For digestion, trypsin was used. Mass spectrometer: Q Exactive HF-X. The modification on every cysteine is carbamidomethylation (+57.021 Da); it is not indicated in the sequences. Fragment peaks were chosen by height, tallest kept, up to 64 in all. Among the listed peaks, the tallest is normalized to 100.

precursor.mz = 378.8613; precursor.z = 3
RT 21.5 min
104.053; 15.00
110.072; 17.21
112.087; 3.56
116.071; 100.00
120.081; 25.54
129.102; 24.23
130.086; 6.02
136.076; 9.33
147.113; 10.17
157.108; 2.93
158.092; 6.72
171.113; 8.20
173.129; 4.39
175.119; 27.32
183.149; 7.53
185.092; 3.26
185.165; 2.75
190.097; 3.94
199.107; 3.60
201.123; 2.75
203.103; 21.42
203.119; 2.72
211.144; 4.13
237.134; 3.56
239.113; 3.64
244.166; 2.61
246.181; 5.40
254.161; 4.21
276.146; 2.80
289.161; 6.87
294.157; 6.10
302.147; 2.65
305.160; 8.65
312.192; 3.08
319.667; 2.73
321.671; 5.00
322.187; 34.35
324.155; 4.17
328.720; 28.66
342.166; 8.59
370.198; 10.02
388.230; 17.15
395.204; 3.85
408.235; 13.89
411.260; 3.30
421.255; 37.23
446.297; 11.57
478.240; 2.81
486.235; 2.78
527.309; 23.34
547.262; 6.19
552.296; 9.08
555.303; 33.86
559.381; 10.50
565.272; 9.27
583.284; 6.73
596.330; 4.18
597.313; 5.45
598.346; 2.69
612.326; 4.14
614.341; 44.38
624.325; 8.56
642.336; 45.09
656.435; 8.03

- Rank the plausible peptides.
  GVHTTSMVFR
Match probability: 99%
Competing matches: none

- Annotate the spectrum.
  175.119: y1, 322.187: y2, 421.255: y3, 552.296: y4, 294.157: b3, 395.204: b4, 583.284: b6, 157.108: y1-H2O, 158.092: y1-NH3, 305.160: y2-NH3, 276.146: b3-H2O, 478.240: b5-H2O, 565.272: b6-H2O, 129.102: a2, 104.053: imm M, 110.072: imm H, 112.087: imm R-NH3, 120.081: imm F
Another precursor seems to contribute: TPITVVK (2+, m/z 379.24): 147.113: y1, 199.107: b2, 246.181: y2, 312.192: b3, 446.297: y4, 559.381: y5, 656.435: y6